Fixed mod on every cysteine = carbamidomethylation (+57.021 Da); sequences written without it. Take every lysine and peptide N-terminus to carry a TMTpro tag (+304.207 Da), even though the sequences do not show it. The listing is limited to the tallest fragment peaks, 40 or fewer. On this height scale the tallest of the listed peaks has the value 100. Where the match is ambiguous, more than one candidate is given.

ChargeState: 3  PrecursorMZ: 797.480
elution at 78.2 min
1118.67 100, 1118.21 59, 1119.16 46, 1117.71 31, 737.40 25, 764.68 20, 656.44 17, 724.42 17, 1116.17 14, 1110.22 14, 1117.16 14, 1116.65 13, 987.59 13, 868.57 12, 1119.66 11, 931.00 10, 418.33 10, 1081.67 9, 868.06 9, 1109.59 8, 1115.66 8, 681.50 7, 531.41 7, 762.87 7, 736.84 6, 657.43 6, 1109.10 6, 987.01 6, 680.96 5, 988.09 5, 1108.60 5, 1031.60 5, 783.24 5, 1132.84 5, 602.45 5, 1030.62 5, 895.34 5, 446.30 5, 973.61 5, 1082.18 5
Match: LIAAEVENTGKPIGLTR
Conf.: 90%
Mods: only the fixed ones
Elemental formula: C94[13C]14H186N24[15N]4O31
Calculated mass: 2389.4190 Da
Explained intensity: 17%
Protein match: 4-aminobutyraldehyde dehydrogenase (KY5_5811, A0A291QGJ3)
Termini: one end was not made by the enzyme
Order not shown by the fragments: A4-E7, N8-K11, P12-I13, G14-T16
Peak annotations:
* 418.33 = b1+
* 446.30 = y4+
* 531.41 = b2+
* 602.45 = b3+
* 656.44 = y6+
* 657.43 = y6+ M+1
* 680.96 = y10++
* 868.06 = b11++
* 895.34 = y14++
* 931.00 = y15++
* 987.01 = y16++
* 1030.62 = b7+
* 1108.60 = b16++

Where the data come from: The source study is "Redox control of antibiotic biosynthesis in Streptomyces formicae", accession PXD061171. The material is from Streptomyces formicae. Sample details: material: whole-cell biomass; medium: SFM agar; time: 5 days growth. Enzymatic digestion was performed using trypsin. Spectra from Orbitrap Eclipse, fragmentation method CID. Fragment masses are of low resolution, good to about 0.5 m/z.